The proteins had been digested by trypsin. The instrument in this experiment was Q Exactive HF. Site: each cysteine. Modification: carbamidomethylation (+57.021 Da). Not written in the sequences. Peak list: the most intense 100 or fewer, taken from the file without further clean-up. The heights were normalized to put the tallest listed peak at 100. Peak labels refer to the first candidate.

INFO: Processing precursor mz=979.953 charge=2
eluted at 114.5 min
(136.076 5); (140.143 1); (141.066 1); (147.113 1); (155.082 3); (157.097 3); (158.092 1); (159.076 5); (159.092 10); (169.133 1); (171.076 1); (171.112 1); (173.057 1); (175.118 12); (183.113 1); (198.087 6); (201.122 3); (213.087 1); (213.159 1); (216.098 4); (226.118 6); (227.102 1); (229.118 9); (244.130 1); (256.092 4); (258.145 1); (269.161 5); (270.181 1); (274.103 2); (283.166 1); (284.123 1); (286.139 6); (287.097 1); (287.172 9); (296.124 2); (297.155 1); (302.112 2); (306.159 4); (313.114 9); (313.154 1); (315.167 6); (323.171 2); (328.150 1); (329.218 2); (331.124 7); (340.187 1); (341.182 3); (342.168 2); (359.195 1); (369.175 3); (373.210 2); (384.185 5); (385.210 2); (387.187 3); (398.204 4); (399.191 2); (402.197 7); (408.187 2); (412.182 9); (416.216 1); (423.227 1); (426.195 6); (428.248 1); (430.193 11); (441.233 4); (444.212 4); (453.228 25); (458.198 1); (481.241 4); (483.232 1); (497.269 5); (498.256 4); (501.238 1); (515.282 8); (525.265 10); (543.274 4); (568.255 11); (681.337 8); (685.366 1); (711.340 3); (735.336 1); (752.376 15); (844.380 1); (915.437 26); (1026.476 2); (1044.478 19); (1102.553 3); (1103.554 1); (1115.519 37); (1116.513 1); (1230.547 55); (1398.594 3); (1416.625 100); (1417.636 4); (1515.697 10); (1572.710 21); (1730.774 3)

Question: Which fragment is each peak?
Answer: y1 = 175.118, y2 = 306.159, y3 = 453.228, y4 = 568.255, y5 = 681.337, y6 = 752.376, y9 = 1115.519, y10 = 1230.547, y11 = 1416.625, y12 = 1515.697, y13 = 1572.710, y15 = 1730.774, b2 = 229.118, b3 = 286.139, b4 = 387.187, b5 = 444.212, b6 = 543.274, b8 = 844.380, b10 = 1044.478, y1-17 = 158.092, y8-18 = 1026.476, y11-18 = 1398.594, b4-18 = 369.175, b5-18 = 426.195, b6-18 = 525.265, b7-18 = 711.340, a2 = 201.122, a3 = 258.145, a4 = 359.195, a5 = 416.216, a6 = 515.282, internal GT-18 = 141.066, internal GV = 157.097, internal GT = 159.076, internal DG = 173.057, internal GTG-18 = 198.087, internal GTG = 216.098, internal DGT-18 = 256.092, internal DGT = 274.103, internal WD = 302.112, internal GTGV = 315.167, internal DGTG = 331.124, immonium Y = 136.076, immonium W = 159.092, y9 isotope = 1116.513, y11 isotope = 1417.636

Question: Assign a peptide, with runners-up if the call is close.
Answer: {"LDGTGVWDAEYALDFMR": "almost certain, 99%"}